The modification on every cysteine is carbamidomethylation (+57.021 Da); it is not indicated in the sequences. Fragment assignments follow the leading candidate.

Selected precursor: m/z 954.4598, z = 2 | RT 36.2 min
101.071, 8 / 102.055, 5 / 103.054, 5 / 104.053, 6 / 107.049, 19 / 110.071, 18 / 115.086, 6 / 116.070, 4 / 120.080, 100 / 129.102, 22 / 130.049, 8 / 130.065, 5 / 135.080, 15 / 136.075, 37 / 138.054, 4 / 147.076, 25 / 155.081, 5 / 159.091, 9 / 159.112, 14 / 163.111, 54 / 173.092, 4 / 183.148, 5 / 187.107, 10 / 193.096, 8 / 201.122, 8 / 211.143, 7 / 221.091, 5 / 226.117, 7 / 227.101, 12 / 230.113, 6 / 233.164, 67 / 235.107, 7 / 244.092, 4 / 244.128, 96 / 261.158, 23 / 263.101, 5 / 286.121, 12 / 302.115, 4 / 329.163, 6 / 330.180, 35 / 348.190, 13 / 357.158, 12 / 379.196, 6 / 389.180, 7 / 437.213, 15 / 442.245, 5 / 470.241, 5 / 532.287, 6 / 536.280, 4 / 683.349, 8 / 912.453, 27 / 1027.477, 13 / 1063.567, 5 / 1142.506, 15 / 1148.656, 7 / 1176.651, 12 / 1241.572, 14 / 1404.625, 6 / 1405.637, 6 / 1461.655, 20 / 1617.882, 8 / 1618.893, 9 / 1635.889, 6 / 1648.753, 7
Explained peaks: 437.213: y3 +RFD | 536.280: y4 +V | 683.349: y5 +F | 912.453: y7 +TQ | 1027.477: y8 +D | 1142.506: y9 +D | 1241.572: y10 +V | 1404.625: y11 +Y | 1461.655: y12 +G | 261.158: b2 +FI | 348.190: b3 +S | 263.101: y2-H2O | 330.180: b3-H2O | 233.164: a2 | 159.112: internal-SV-CO | 187.107: internal-SV | 193.096: internal-GY-CO | 201.122: internal-IS | 221.091: internal-GY | 226.117: internal-SVG-H2O | 230.113: internal-TQ | 244.128: internal-SVG | 101.071: immonium Q | 120.080: immonium F | 136.075: immonium Y | 1405.637: y11 M+1
Suggested sequence: FISVGYVDDTQFVRFD
ID confidence: firm, 99%
Molecular formula: C89H126N20O27 | Calculated monoisotopic mass: 1906.9101 Da | Matched intensity: 61% | Bond coverage: 11 of 15 | Precursor neutral mass: 1906.905 Da | Order not fixed by the main ion series: F1-I2, T10-Q11, R14-D16

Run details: Taxonomy: Homo sapiens. Conditions of this sample: strain: EBV-transformed B-lymphoblastoid cell line; material: cells; medium: RPMI with 10% fetal calf serum; extract: HLA-DQ bound peptides, anti-DQ affinity purification and acid elution; method: nano-LC C18, Q Exactive data-dependent acquisition, positive mode. Peptides were fragmented with HCD.